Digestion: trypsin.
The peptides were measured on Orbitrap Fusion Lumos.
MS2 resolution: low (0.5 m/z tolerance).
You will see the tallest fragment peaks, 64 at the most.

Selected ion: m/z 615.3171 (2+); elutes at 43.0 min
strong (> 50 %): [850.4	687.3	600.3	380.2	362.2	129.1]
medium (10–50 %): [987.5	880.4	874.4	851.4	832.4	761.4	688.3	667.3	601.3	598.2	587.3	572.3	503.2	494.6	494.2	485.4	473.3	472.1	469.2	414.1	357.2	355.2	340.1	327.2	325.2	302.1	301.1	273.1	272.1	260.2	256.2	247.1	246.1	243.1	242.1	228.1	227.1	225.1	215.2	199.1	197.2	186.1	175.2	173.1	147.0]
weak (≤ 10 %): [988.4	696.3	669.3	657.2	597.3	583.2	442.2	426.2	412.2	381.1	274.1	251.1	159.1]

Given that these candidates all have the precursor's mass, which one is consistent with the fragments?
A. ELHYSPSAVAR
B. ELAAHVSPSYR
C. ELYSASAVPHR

Answer A: ELHYSPSAVAR. Matched b and y ions per candidate: 12 for A, 4 for B and 5 for C.

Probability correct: 99%
Annotation: 175.2 = y1; 215.2 = a2; 225.1 = b2-H2O; 228.1 = y2-H2O; 243.1 = b2; 246.1 = y2; 301.1 = y6(2+); 327.2 = y3-H2O; 362.2 = b3-H2O; 380.2 = b3; 381.1 = b3 isotope; 494.2 = y9(2+); 503.2 = y5; 600.3 = y6; 601.3 = y6 isotope; 669.3 = y7-H2O; 687.3 = y7; 688.3 = y7 isotope; 832.4 = y8-H2O; 850.4 = y8; 851.4 = y8 isotope; 987.5 = y9; 988.4 = y9 isotope